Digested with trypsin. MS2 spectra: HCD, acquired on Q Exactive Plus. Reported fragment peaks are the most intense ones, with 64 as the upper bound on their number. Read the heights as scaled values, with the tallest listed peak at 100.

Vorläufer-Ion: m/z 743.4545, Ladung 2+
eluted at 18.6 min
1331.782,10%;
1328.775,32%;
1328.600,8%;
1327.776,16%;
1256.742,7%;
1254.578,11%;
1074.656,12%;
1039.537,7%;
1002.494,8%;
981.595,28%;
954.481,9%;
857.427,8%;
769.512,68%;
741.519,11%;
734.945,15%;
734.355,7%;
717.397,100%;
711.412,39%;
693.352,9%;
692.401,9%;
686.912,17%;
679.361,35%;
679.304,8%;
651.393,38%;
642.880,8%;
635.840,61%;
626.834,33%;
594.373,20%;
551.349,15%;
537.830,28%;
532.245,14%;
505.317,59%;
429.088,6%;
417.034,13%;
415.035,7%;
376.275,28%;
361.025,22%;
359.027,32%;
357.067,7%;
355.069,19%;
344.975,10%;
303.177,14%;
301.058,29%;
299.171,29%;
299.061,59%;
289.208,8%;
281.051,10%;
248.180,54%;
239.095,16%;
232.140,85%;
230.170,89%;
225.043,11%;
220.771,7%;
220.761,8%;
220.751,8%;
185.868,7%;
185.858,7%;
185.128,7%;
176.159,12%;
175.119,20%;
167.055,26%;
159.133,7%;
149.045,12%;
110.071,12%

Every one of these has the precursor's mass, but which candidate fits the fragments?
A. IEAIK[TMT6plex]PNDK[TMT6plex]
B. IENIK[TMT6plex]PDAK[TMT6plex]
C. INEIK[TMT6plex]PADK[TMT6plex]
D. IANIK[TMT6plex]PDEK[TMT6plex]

IANIK[TMT6plex]PDEK[TMT6plex], option D. Per candidate, the matched b and y ions number 2 for A, 2 for B, 2 for C and 12 for D.

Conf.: 99%
Peak annotations: 717.397 y4; 230.170 whole tag; 769.512 b5; 505.317 y2; 651.393 y7++; 299.171 b3; 537.830 y5++; 376.275 y1; 981.595 b7; 594.373 y6++; 686.912 y8++; 734.945 precursor-NH3++; 1074.656 y5; 741.519 a5; 642.880 y7-NH3++; 185.128 b2